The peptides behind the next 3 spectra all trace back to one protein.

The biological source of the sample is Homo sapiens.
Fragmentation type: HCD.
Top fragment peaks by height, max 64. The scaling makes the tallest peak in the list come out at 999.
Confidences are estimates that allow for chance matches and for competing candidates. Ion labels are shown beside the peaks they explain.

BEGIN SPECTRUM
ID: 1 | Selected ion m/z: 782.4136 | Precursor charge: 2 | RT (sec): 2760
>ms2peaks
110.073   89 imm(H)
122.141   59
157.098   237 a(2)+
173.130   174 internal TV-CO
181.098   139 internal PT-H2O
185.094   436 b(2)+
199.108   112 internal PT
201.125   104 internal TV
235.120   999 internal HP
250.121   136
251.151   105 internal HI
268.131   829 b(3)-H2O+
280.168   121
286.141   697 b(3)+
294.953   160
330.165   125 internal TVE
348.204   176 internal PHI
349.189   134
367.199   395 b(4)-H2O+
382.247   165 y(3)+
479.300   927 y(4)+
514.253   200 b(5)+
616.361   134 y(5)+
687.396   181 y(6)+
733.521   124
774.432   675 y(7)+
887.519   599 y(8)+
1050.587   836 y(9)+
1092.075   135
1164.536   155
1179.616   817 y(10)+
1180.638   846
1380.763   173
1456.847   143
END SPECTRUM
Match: SPTVEYISAHPHIL
Reliability: 99%

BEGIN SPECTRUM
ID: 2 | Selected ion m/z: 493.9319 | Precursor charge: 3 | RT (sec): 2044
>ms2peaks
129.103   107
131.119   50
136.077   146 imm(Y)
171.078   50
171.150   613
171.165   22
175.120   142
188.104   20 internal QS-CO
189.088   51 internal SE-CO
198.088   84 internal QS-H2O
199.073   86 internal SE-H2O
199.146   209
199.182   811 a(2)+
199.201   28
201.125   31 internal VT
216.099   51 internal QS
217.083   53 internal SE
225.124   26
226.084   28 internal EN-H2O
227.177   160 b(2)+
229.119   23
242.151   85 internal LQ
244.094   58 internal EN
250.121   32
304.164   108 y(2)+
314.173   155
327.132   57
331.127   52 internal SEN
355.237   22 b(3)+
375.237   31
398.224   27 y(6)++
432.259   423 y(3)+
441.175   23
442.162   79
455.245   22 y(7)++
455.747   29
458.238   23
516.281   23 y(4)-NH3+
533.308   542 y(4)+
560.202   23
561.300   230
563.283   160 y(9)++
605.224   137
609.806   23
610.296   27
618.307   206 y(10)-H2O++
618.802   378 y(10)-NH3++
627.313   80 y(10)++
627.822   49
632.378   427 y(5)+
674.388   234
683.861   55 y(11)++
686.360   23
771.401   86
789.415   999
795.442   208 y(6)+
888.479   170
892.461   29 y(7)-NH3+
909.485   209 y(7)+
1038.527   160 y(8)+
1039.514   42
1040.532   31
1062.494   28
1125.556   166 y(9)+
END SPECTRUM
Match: LLQSENYVTKRQ[Deamidated]
Reliability: 99%

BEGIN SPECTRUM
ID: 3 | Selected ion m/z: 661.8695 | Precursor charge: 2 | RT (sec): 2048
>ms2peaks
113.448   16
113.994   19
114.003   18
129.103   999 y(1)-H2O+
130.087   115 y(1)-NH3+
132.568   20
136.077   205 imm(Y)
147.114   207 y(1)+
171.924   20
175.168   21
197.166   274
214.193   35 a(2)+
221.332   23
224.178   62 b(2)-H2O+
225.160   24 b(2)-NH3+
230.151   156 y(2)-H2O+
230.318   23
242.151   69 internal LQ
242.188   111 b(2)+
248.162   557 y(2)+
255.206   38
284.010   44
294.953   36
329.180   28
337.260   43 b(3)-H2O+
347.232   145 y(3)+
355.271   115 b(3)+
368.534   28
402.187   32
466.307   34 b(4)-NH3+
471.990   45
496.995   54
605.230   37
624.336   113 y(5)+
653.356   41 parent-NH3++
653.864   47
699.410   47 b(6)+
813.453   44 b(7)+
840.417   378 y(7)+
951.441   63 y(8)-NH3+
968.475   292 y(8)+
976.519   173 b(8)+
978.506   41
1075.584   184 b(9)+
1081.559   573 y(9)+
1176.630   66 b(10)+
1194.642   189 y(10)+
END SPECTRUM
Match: KLLQSENYVTK
Reliability: 99%

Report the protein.
Calcium-binding protein 39-like (CAB39L, Q9H9S4).

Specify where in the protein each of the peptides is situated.
SPTVEYISAHPHIL (113-126), KLLQSENYVTK (215-225), LLQSENYVTKRQ (216-227).

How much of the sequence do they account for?
27 out of 337 residues (8%).